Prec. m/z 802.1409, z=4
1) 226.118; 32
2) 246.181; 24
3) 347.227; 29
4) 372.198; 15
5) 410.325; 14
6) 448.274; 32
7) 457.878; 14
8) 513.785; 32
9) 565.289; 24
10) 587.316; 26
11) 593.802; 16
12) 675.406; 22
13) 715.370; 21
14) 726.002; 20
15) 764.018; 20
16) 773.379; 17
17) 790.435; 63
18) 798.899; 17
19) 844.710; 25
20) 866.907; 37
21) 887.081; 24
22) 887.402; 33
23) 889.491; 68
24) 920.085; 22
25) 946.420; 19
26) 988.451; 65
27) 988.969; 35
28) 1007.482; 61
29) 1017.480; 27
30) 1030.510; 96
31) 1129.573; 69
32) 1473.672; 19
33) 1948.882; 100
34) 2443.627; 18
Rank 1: GKWERPFEVK[Carbamidomethyl]DTEEEDFHVDQVTTVK (weak, 45%); alternatively GKWERPFEVKDTE[Carbamidomethyl]EEDFHVDQVTTVK (very weak, 5%); alternatively GKWERPFEVKDTEE[Carbamidomethyl]EDFHVDQVTTVK (very weak, 5%); alternatively GKWERPFEVKDTEEE[Carbamidomethyl]DFHVDQVTTVK (very weak, 5%)
Fragment assignments, taking the likeliest candidate: 246.18 [y2], 347.23 [y3], 372.20 [b3], 448.27 [y4], 513.79 [y9 2+], 565.29 [b9 2+], 587.32 [y10 2+], 675.41 [y6], 715.37 [b11 2+], 773.38 [int. PFEVK[Carbamidomethyl]D], 790.44 [y7], 887.08 [b21 3+], 889.49 [y8], 920.09 [b22 3+], 946.42 [y16 2+], 1007.48 [y24 3+], 1030.51 [b8], 1129.57 [b9]

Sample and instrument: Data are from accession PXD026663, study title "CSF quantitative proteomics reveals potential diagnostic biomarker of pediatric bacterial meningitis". Organism(s): Homo sapiens. Sample conditions: material: cerebrospinal fluid. Cleavage enzyme: trypsin. Instrument: Q Exactive. These are deconvoluted peaks, so an ion of higher charge, the precursor included, can appear at its 1+ m/z.